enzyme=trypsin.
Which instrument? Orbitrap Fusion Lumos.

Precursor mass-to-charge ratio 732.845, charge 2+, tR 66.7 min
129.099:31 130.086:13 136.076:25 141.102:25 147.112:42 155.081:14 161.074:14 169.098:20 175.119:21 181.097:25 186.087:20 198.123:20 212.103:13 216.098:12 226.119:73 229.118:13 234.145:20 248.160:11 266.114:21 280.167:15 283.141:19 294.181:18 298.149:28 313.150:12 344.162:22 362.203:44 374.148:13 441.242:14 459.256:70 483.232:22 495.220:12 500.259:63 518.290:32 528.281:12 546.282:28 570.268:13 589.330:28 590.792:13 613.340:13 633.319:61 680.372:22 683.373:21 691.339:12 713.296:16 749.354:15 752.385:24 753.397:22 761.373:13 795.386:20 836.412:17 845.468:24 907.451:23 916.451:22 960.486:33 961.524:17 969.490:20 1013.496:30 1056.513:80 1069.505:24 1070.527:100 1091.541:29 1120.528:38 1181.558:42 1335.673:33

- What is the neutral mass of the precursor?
  1463.675 Da, obtained as 2 × (m/z − 1.00728).

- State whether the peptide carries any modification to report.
  No, nothing to report.

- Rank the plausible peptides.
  {"GMGGAMDLVSSPNTK": "firm"}

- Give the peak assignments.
  147.112	y1
248.160	y2
362.203	y3
459.256	y4
546.282	y5
633.319	y6
845.468	y8
960.486	y9
1091.541	y10
374.148	b5
130.086	y1-NH3
441.242	y4-H2O
528.281	y5-H2O
161.074	a2
186.087	int. GGA
313.150	int. PNT

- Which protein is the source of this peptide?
  Succinyl-CoA:3-ketoacid-coenzyme A transferase (g.39555, A0A1B6GFN6, Cuerna arida), residues 416 to 430.